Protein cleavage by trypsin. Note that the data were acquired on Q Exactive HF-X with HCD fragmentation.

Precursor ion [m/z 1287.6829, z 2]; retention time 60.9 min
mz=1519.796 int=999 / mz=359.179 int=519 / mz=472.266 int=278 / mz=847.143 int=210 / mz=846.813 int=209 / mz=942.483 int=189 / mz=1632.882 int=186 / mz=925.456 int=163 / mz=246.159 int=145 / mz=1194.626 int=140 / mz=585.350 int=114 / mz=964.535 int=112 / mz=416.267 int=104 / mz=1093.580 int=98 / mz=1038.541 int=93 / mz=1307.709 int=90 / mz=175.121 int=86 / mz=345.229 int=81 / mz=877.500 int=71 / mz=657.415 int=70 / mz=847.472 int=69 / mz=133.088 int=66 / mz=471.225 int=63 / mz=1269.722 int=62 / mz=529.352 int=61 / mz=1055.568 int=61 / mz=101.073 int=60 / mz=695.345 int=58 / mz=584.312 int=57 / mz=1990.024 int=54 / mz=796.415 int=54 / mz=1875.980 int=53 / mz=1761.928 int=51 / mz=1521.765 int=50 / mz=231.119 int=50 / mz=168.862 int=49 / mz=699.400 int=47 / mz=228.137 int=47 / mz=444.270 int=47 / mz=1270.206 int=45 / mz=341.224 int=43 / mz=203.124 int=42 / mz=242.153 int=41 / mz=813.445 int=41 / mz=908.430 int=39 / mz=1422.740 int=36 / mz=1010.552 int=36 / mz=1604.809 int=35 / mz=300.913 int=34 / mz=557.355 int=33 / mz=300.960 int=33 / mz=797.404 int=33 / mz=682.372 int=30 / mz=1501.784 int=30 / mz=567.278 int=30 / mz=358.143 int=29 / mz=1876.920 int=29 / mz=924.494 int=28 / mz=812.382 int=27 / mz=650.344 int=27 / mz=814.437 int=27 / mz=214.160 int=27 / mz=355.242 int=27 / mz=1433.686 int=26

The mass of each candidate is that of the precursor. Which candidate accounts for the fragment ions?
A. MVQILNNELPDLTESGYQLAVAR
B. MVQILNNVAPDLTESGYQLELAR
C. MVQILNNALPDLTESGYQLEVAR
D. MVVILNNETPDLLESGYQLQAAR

A: MVQILNNELPDLTESGYQLAVAR. b and y ions matched: 23 for A, 10 for B, 10 for C and 3 for D.

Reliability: 0.99
Assignments:
101.073  imm(Q)
175.121  y1
203.124  a2
228.137  internal VQ
231.119  b2
242.153  internal QI
246.159  y2
341.224  internal VQI
345.229  y3
358.143  internal NNE
359.179  b3
416.267  y4
444.270  a4
471.225  internal LNNE
472.266  b4
529.352  y5
557.355  a5
585.350  b5
657.415  y6
682.372  b6-NH3
699.400  b6
796.415  b7-NH3
813.445  b7
877.500  y8
925.456  b8-NH3
942.483  b8
964.535  y9
1038.541  b9-NH3
1055.568  b9
1093.580  y10
1194.626  y11
1307.709  y12
1422.740  y13
1501.784  y14-H2O
1519.796  y14
1632.882  y15
1761.928  y16
1875.980  y17
1990.024  y18